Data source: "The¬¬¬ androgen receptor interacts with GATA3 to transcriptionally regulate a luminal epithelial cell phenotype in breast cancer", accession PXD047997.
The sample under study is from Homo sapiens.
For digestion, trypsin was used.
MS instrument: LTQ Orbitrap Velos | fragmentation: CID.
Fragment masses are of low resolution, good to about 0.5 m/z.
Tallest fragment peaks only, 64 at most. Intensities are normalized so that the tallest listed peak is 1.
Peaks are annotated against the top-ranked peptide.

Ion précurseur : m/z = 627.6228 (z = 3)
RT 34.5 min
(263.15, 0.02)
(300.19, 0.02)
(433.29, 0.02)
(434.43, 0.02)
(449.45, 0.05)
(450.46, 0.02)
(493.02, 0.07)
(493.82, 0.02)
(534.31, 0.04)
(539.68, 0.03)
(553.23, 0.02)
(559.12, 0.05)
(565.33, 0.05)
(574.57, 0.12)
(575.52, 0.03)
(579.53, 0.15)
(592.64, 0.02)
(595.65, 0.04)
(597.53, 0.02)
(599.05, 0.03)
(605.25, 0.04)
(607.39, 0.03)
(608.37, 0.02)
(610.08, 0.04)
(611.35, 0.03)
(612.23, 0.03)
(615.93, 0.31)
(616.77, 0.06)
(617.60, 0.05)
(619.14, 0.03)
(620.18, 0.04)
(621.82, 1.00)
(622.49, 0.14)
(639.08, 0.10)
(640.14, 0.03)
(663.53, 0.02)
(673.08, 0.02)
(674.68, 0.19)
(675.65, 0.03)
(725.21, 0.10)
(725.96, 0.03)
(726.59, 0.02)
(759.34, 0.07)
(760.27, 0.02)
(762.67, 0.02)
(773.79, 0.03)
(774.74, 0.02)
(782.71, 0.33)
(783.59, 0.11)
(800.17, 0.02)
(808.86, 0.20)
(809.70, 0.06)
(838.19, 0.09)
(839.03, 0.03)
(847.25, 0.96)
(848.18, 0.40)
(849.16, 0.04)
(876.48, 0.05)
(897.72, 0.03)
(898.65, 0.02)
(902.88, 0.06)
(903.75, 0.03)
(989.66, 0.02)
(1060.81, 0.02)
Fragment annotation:
- 574.57: y10 2+
- 639.08: y11 2+ +E
- 674.68: y12 2+ +A
- 725.21: y13 2+ +T
- 782.71: y14 2+ +D
- 847.25: y15 2+ +E
- 534.31: b5
- 605.25: b6 +A
- 838.19: y15-H2O 2+ or y15-NH3 2+
- 621.82: precursor-H2O 3+
Best candidate: STEDTAEYSPFKGGYTK
Est. probability: 0.99
Calculated monoisotopic mass: 1879.8476 Da
Precursor error: -0.5 ppm
Cleavages seen: 6 of 16
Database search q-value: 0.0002
Species: Homo sapiens